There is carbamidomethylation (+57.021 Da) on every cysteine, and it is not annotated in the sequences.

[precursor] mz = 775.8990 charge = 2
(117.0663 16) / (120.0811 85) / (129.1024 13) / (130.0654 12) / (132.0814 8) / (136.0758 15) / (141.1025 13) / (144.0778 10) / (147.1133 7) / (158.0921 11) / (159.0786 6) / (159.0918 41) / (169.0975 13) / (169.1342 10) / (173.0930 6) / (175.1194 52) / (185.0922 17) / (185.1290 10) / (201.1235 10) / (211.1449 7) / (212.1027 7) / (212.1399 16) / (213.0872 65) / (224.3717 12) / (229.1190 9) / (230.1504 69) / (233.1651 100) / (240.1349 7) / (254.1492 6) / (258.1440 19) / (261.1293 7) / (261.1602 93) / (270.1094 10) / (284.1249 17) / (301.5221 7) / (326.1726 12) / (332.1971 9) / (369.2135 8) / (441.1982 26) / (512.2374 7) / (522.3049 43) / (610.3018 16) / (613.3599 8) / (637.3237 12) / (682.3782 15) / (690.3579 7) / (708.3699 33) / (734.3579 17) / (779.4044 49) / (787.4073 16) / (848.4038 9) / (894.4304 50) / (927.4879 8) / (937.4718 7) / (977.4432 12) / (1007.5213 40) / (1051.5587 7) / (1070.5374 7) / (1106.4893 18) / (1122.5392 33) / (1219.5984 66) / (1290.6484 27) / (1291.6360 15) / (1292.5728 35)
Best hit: FLAPDLDAADTFVR
Match confidence: very high, 99%
Mods: none; Molecular formula: C71H107N17O22; Calculated mass: 1549.7777 Da; Explained intensity: 64%; Precursor neutral mass: 1549.783 Da; Stretches of unproven order: F1-L2, A9-D10, T11-V13
Peak labels:
- y1+, 175.1194
- y4+, 522.3049
- y6+, 708.3699
- y7+, 779.4044
- y8+, 894.4304
- y9+, 1007.5213
- y10+, 1122.5392
- y11+, 1219.5984
- y11++, 610.3018
- y12+, 1290.6484
- b2+, 261.1602
- b3+, 332.1971
- y1-NH3+, 158.0921
- y6-H2O+, 690.3579
- a2+, 233.1651
- AP-CO internal, 141.1025
- AP internal, 169.0975
- PD-CO internal, 185.0922
- LA internal, 185.1290
- DL-CO internal, 201.1235
- PD internal, 213.0872
- DL internal, 229.1190
- APD internal, 284.1249
- PDL internal, 326.1726
- PDLD internal, 441.1982
- PDLDA internal, 512.2374
- Imm-F, 120.0811

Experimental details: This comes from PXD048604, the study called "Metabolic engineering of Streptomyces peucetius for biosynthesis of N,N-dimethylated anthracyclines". In terms of species, the sample is from Streptomyces peucetius subsp. caesius. Proteins were proteolysed with trypsin. Instrument and fragmentation method: Q Exactive HF, HCD.